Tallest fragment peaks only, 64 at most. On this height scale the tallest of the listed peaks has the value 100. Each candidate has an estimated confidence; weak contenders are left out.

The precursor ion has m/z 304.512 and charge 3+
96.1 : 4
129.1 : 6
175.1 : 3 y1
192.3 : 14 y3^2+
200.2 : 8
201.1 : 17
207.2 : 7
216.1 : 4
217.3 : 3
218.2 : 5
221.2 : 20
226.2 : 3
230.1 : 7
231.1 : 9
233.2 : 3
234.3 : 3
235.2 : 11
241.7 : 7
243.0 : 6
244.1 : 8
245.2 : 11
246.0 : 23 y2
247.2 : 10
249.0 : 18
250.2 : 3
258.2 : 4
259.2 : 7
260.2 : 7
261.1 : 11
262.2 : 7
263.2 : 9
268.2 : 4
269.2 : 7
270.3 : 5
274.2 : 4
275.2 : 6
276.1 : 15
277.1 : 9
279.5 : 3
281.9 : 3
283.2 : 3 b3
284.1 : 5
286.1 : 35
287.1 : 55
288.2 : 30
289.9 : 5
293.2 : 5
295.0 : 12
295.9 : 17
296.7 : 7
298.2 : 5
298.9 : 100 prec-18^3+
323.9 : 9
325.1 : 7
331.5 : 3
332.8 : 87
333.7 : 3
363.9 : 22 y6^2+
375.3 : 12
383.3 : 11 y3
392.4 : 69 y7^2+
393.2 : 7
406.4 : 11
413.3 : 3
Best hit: KGPFVHAR (confidence 0.99)
Mods: none
Molecular formula: C42H66N14O9
Intensity explained: 29%
From protein: Small ribosomal subunit protein uS19 (rpsS, Q18CG2)
Residues: 7-14
Species: Clostridioides difficile
Stretches of unproven order: F4-V5

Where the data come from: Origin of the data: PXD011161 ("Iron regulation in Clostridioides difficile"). Biological source: Clostridioides difficile 050-P50-2011. Cells lysed by sonication in urea/thiourea/CHAPS buffer, acetone precipitation, SDS-PAGE with lanes cut into 10 slices, in-gel trypsin digestion; nanoLC (self-packed C18, 80 min acetic acid/acetonitrile gradient) on an Orbitrap Elite. Conditions of this sample: material: cells (cytoplasmic proteome); genotype: wild type; treatment: low iron; dose: 0.2 µM iron; time: exponential growth phase; medium: Clostridium difficile minimal medium (CDMM). The protease used was trypsin. Instrument and fragmentation method: LTQ Orbitrap Elite, CID. Fragments were measured at unit resolution, so match them within 0.5 m/z.